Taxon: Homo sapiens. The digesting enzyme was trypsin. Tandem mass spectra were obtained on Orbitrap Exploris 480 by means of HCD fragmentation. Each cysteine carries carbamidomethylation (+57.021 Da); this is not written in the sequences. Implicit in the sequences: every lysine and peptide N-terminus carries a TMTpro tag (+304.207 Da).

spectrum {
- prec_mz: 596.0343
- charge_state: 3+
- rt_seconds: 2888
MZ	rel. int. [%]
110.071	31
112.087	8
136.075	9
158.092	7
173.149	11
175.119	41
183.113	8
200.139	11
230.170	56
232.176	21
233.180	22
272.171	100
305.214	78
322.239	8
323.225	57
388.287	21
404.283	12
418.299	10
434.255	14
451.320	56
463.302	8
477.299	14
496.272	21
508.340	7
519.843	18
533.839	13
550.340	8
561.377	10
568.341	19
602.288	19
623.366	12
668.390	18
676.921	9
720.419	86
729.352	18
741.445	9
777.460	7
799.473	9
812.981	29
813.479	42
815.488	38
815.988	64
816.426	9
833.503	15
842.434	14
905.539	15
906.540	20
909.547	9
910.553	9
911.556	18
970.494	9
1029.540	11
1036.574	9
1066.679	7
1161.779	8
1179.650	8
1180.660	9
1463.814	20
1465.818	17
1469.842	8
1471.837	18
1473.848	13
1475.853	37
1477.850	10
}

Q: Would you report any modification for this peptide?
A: The answer is no.

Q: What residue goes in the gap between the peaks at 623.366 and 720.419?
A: Delta = 97.053; match: proline (P) (residue mass 97.053).

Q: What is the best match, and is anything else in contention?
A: {"ESKLPGDK": "fairly confident"}

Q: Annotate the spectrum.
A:
y4	720.419
whole tag	305.214
y1	451.320
y5-H2O	815.488
b7^2	668.390
y5	833.503
b3^2	477.299
b1	434.255
b4^2	533.839
y3	623.366
y7^2	676.921
b4	1066.679

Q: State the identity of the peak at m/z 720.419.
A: At m/z 720.419: y4, corresponding to the last 4 residues (PGDK), charge 1+.

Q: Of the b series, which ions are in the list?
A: b1, b3, b4 and b7.

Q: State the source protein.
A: Calnexin (CANX, P27824), residues 111 to 118.